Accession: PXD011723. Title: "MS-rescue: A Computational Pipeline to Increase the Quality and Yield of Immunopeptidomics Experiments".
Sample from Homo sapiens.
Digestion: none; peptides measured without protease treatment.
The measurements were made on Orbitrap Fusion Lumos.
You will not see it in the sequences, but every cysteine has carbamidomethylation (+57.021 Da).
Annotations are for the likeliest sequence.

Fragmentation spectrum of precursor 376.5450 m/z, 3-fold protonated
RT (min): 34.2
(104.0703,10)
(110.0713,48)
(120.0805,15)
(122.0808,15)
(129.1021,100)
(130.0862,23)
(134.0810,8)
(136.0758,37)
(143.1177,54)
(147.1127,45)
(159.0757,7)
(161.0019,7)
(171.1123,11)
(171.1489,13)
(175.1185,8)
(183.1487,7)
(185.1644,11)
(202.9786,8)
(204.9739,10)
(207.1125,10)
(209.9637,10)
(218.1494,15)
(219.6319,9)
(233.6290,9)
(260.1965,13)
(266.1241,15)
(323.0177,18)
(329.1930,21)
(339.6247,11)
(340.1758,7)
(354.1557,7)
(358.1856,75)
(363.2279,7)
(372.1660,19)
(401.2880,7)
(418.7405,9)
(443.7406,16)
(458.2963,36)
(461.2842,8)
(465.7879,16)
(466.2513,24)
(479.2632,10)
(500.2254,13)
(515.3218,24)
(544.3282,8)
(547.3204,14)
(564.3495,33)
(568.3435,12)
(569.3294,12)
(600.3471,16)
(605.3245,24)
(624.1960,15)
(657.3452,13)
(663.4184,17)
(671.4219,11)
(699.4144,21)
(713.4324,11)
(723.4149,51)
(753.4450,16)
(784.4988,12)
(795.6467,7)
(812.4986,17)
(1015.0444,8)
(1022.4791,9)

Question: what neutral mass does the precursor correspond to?
Evaluating 3 × (m/z − 1.00728) gives 1126.613 Da.

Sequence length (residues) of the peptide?
10 residues in total.

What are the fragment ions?
147.1127  y1 +K
260.1965  y2 +L
458.2963  y4 +PT
723.4149  y6 +HQ
443.7406  y7²⁺ +Y
479.2632  y8²⁺ +A
171.1123  b2 +AV
129.1021  y1-H2O
130.0862  y1-NH3
568.3435  y5-H2O
569.3294  y5-NH3
143.1177  a2
372.1660  AYH internal
500.2254  AYHQ internal
110.0713  Imm-H
136.0758  Imm-Y

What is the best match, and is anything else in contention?
1. AVAYHQPTLK, probability 0.99
Apparently also in the isolation window: RTAHVILRY, 3+, precursor 376.89. Ions: b3 329.1930, b4 466.2513, y4 564.3495, y5 663.4184